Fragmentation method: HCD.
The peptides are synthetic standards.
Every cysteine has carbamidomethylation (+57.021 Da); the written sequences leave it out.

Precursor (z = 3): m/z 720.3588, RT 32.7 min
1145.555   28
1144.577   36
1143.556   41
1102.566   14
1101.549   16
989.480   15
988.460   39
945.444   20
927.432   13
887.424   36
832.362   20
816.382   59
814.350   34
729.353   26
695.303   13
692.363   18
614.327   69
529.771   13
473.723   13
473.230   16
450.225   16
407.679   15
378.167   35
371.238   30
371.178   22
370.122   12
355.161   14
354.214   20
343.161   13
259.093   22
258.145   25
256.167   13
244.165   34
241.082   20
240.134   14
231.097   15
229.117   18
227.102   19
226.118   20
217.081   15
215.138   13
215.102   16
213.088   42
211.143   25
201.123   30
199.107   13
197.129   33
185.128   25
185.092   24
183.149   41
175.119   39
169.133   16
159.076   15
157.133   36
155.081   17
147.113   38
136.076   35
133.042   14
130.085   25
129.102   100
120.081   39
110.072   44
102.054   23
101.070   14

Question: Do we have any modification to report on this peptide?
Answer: No, nothing to report.

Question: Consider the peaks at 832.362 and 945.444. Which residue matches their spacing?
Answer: Subtraction gives 113.082, which matches the residue mass of leucine or isoleucine (L/I) (113.084).

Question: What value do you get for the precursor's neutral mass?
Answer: It is 2158.055 Da, since (m/z − 1.00728) × 3 gives that value.

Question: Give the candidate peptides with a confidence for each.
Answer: EEEAVHHLILTASDGGEPVR
Confidence in the match: 0.90

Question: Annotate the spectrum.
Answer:
y_1	175.12
y_3	371.24
y_6	614.33
y_7	729.35
y_8	816.38
y_9	887.42
y_10	988.46
y_11	1101.55
b_2	259.09
b_6	695.30
b_7	832.36
b_8	945.44
b_8 2+	473.23
b_9 2+	529.77
y_3-NH3	354.21
b_2-H2O	241.08
b_3-H2O	370.12
b_7-H2O	814.35
b_7-H2O 2+	407.68
b_8-H2O	927.43
a_1	102.05
a_2	231.10
immonium H	110.07

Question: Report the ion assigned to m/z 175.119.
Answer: The ion y_1 gives the peak at m/z 175.119; it corresponds to the last residue (R), charge 1+.

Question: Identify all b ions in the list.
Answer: b2, b6, b7, b8 and b9.

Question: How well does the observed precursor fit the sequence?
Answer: From the calculated m/z, 720.3624, an error of -5.0 ppm follows.